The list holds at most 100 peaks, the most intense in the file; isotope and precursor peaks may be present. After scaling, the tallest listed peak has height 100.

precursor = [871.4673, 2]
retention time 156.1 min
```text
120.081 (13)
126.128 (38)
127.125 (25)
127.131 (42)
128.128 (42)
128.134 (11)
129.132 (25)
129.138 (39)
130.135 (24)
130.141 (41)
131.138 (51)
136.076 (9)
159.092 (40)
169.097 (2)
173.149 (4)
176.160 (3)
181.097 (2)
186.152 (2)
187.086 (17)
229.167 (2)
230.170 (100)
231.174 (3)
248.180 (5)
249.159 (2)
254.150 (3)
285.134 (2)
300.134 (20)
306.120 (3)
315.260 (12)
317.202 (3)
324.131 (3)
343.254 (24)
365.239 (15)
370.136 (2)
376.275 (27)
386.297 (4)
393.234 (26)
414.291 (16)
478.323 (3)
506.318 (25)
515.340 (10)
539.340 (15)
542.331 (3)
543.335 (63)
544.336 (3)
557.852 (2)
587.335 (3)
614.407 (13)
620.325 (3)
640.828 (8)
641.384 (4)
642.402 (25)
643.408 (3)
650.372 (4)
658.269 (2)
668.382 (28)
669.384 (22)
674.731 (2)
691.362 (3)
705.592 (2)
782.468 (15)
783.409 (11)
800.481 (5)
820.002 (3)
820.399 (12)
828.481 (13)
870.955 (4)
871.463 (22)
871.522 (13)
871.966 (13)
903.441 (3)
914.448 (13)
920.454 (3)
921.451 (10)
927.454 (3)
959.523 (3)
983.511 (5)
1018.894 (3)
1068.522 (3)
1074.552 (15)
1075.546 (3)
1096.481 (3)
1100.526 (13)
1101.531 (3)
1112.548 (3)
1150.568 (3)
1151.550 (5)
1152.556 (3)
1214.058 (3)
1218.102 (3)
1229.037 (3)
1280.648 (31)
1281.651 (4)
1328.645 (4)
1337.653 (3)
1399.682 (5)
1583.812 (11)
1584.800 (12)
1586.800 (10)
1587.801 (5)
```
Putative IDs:
#1 (tmt)-LAEVWMDEYK(tmt) 99%
Mods: a TMT 6/10/11-plex tag on the N-terminus and a TMT 6/10/11-plex tag on K10 | Elemental formula: C75[13C]8H126N14[15N]2O22S | Mass error: +2.2 ppm | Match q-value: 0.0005 | Protein match: Polypeptide N-acetylgalactosaminyltransferase 3 (GALNT3, Q14435) | Order taken from the database: none
Matched peaks:
126.128 → reporter ion
127.125 → reporter ion
127.131 → reporter ion
128.128 → reporter ion
128.134 → reporter ion
129.132 → reporter ion
129.138 → reporter ion
130.135 → reporter ion
130.141 → reporter ion
131.138 → reporter ion
136.076 → Y immonium
159.092 → W immonium
230.170 → cleaved tag
231.174 → cleaved tag M+1
315.260 → a_1
343.254 → b_1
376.275 → y_1
386.297 → a_2
414.291 → b_2
515.340 → a_3
539.340 → y_2
543.335 → b_3
544.336 → b_3 M+1
614.407 → a_4
642.402 → b_4
643.408 → b_4 M+1
650.372 → y_3-H2O
668.382 → y_3
669.384 → y_3 M+1
783.409 → y_4
800.481 → a_5
828.481 → b_5
871.463 → parent++
871.966 → parent++ M+1
914.448 → y_5
959.523 → b_6
1074.552 → b_7
1075.546 → b_7 M+1
1100.526 → y_6
1101.531 → y_6 M+1
1328.645 → y_8
1399.682 → y_9

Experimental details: Sample: Homo sapiens. Enzymatic digestion was performed using trypsin. Measured on Q Exactive (HCD).